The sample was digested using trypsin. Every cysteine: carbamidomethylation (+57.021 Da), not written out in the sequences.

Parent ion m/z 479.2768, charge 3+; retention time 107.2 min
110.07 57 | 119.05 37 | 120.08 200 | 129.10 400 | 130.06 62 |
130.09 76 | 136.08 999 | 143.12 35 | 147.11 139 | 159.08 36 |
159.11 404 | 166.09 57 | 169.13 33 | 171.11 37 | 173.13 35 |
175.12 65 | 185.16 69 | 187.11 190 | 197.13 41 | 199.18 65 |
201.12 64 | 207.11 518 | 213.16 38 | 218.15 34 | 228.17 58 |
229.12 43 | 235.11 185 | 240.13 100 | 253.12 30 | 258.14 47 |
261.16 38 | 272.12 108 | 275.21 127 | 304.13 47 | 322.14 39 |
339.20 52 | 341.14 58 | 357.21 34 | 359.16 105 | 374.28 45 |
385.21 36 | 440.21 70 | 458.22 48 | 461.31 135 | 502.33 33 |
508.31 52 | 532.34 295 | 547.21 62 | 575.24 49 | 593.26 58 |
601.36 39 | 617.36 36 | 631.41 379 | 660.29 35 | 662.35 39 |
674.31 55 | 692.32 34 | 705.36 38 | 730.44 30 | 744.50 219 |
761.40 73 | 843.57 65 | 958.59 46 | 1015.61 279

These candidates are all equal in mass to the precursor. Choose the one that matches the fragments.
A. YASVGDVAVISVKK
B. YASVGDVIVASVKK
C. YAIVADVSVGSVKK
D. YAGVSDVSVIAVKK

Candidate B: YASVGDVIVASVKK.

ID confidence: secure
Peak labels: {"129.10": "y1-H2O", "130.09": "y1-NH3", "136.08": "immonium Y", "143.12": "int(VA-CO)", "147.11": "y1", "159.08": "int(AS)", "159.11": "int(SV-CO)", "171.11": "int(VA)", "185.16": "int(VI-CO)", "187.11": "int(SV)", "207.11": "a2", "213.16": "int(VI)", "228.17": "int(VK)", "235.11": "b2", "240.13": "int(ASV-H2O)", "258.14": "int(ASV)", "272.12": "int(VGD)", "275.21": "y2", "304.13": "b3-H2O", "322.14": "b3", "357.21": "int(VASV)", "359.16": "int(SVGD)", "374.28": "y3", "385.21": "int(GDVI)", "461.31": "y4", "508.31": "y10^2+", "532.34": "y5", "575.24": "b6-H2O", "593.26": "b6", "601.36": "y12^2+", "631.41": "y6", "674.31": "b7-H2O", "692.32": "b7", "744.50": "y7", "843.57": "y8", "958.59": "y9", "1015.61": "y10"}